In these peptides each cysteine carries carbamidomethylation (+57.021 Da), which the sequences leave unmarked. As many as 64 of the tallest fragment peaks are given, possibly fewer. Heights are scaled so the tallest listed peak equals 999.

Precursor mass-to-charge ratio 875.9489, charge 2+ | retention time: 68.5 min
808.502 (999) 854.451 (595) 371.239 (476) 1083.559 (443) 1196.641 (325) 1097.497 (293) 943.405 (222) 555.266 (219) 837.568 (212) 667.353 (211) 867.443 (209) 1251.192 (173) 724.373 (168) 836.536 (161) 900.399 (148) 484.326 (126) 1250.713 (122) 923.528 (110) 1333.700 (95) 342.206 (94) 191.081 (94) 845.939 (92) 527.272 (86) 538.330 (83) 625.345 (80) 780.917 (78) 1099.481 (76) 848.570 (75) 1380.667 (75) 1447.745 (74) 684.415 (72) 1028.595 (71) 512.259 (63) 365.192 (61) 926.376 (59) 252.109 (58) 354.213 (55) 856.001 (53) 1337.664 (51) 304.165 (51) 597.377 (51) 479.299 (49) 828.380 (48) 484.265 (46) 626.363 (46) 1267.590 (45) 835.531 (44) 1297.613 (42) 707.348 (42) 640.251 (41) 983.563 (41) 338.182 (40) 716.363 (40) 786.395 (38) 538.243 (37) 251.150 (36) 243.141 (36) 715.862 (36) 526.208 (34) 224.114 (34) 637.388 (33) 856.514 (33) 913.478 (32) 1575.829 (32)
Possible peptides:
* [Carbamyl]-FINHLCDPNIIPVR (confidence 90%)
Modified residues: carbamylation on the N-terminus; Elemental formula: C78H123N23O21S; Calculated monoisotopic mass: 1749.8985 Da; Error: -8.7 ppm; Matched intensity: 59%; Protein: Histone-lysine N-methyltransferase EHMT2 (EHMT2, Q96KQ7); Species: Homo sapiens; Order not fixed by the main ion series: P8-I10, P12-R14
Interpreted peaks:
808.502 (999)[y7] 854.451 (595)[?] 371.239 (476)[y3] 1083.559 (443)[y9] 1196.641 (325)[y10] 1097.497 (293)[?] 943.405 (222)[b7] 555.266 (219)[b4] 837.568 (212)[?] 667.353 (211)[y11++] 867.443 (209)[prec-NH3++] 1251.192 (173)[?] 724.373 (168)[y12++] 836.536 (161)[?] 900.399 (148)[?] 484.326 (126)[y4] 1250.713 (122)[?] 923.528 (110)[y8] 1333.700 (95)[y11] 342.206 (94)[?] 191.081 (94)[b1] 845.939 (92)[?] 527.272 (86)[a4] 538.330 (83)[?] 625.345 (80)[?] 780.917 (78)[y13++] 1099.481 (76)[?] 848.570 (75)[?] 1380.667 (75)[b11] 1447.745 (74)[y12] 684.415 (72)[?] 1028.595 (71)[?] 512.259 (63)[?] 365.192 (61)[INH internal] 926.376 (59)[b7-NH3] 252.109 (58)[NH internal] 354.213 (55)[y3-NH3] 856.001 (53)[?] 1337.664 (51)[?] 304.165 (51)[b2] 597.377 (51)[?] 479.299 (49)[?] 828.380 (48)[b6] 484.265 (46)[?] 626.363 (46)[?] 1267.590 (45)[b10] 835.531 (44)[?] 1297.613 (42)[?] 707.348 (42)[?] 640.251 (41)[?] 983.563 (41)[?] 338.182 (40)[?] 716.363 (40)[y12-NH3++ iso1] 786.395 (38)[?] 538.243 (37)[b4-NH3] 251.150 (36)[HL internal] 243.141 (36)[?] 715.862 (36)[y12-NH3++] 526.208 (34)[HLCD internal] 224.114 (34)[NH-CO internal] 637.388 (33)[?] 856.514 (33)[?] 913.478 (32)[?] 1575.829 (32)[?]

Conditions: The sample analysed here came from Homo sapiens. Conditions of this sample: strain: BT-474; material: cultured breast cancer cells; extract: full proteome, hydrophilic strong anion exchange fractionation; fraction: 6. The enzyme used for digestion was trypsin. Fragmentation: HCD.